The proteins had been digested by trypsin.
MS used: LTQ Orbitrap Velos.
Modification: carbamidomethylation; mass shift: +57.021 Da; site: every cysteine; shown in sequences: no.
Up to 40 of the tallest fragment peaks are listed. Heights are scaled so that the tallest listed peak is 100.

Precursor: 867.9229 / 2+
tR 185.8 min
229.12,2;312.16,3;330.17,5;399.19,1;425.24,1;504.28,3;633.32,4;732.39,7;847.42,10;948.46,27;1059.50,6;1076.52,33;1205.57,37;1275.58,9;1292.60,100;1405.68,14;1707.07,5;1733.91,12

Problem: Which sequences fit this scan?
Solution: IDTLSEQTDVESLER
How sure: near certain, 99%

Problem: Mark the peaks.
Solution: 229.12 (b_2); 312.16 (b_3-H2O); 330.17 (b_3); 425.24 (b_4-H2O); 504.28 (y_4); 633.32 (y_5); 732.39 (y_6); 847.42 (y_7); 948.46 (y_8); 1059.50 (y_9-NH3); 1076.52 (y_9); 1205.57 (y_10); 1275.58 (y_11-NH3); 1292.60 (y_11); 1405.68 (y_12)

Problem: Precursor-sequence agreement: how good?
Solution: The m/z calculates to 867.9232, so the error is -0.4 ppm.

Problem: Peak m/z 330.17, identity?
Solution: The signal at m/z 330.17 is annotated b_3: the first 3 residues (IDT), charge 1+.

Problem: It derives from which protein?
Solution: Armadillo-like repeats domain-containing protein (LOC112280519, A0A2K1KX51), residues 361 to 375.

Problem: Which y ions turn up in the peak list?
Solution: y4, y5, y6, y7, y8, y9, y10, y11 and y12.